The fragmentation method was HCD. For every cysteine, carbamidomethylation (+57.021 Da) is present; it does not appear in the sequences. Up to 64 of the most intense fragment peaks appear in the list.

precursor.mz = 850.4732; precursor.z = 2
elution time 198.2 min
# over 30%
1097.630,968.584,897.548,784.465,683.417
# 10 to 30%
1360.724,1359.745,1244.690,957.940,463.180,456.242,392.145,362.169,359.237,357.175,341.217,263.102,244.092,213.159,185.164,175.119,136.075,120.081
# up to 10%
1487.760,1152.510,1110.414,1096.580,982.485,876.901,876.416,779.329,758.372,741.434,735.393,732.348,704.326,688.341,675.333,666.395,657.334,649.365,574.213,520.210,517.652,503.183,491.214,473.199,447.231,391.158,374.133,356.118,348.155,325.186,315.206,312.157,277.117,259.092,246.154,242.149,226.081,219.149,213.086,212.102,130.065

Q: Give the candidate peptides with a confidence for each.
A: VLQDFEALTPNLLAR
Reliability: 0.99
Alternatives: none close

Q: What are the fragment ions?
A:
- 120.081: F immonium
- 175.119: y1
- 185.164: a2
- 212.102: internal PN
- 213.159: b2
- 242.149: internal LQ
- 244.092: internal QD
- 246.154: y2
- 263.102: internal DF
- 277.117: internal FE
- 325.186: internal PNL
- 341.217: b3
- 348.155: internal FEA
- 357.175: internal LQD
- 359.237: y3
- 374.133: internal DFE-H2O
- 391.158: internal QDF
- 392.145: internal DFE
- 456.242: b4
- 463.180: internal DFEA
- 666.395: y6-NH3
- 683.417: y6
- 732.348: b6
- 735.393: y13-H2O++
- 784.465: y7
- 897.548: y8
- 968.584: y9
- 1096.580: b10-H2O
- 1097.630: y10
- 1244.690: y11
- 1487.760: y13

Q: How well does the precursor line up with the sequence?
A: The theoretical m/z is 850.4725, which gives an error of +0.8 ppm.

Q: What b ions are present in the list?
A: b2, b3, b4 and b6.